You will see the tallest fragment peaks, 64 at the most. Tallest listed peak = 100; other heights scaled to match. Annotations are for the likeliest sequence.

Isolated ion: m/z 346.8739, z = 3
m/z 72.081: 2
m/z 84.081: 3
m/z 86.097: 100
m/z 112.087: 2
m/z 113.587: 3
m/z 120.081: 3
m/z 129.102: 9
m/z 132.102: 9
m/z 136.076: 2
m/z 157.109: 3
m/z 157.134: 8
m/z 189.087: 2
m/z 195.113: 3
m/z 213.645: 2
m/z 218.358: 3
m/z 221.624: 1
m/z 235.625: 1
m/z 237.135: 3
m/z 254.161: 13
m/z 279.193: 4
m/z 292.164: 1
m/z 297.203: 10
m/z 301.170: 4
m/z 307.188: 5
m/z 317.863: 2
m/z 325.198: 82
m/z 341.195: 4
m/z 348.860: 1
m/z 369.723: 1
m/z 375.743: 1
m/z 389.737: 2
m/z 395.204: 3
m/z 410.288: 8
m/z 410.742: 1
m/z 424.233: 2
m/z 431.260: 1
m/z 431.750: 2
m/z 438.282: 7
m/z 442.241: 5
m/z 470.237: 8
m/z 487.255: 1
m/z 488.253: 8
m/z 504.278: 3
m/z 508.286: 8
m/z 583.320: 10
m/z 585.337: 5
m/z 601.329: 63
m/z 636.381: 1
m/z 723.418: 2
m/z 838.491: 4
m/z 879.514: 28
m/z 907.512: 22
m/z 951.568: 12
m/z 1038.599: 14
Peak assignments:
| m/z | ion |
|---|---|
| 132.102 | y1+ |
| 504.278 | y4+ |
| 601.329 | y5+ |
| 301.170 | y5++ |
| 254.161 | b2+ |
| 325.198 | b3+ |
| 438.282 | b4+ |
| 389.737 | b7++ |
| 907.512 | b8+ |
| 487.255 | y4-NH3+ |
| 583.320 | y5-H2O+ |
| 292.164 | y5-H2O++ |
| 237.135 | b2-NH3+ |
| 307.188 | b3-H2O+ |
| 297.203 | a3+ |
| 410.288 | a4+ |
| 879.514 | a8+ |
| 341.195 | p-NH3+++ |
| 1038.599 | p+ |
| 470.237 | internal PRSE |
| 86.097 | Imm-L/I |
| 112.087 | Imm-R-NH3 |
Putative peptide: RPALPRSEL, probability 99%
Modified residues: none
Neutral mass: 1037.600 Da
Order not shown by the fragments: R1-P2, R6-S7

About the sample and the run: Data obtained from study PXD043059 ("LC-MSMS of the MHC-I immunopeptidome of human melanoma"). Species: Homo sapiens. Conditions of this sample: extract: MHC class I immunoprecipitated peptides. No enzymatic digestion preceded the measurement of these peptides. Instrument for these spectra: orbitrap.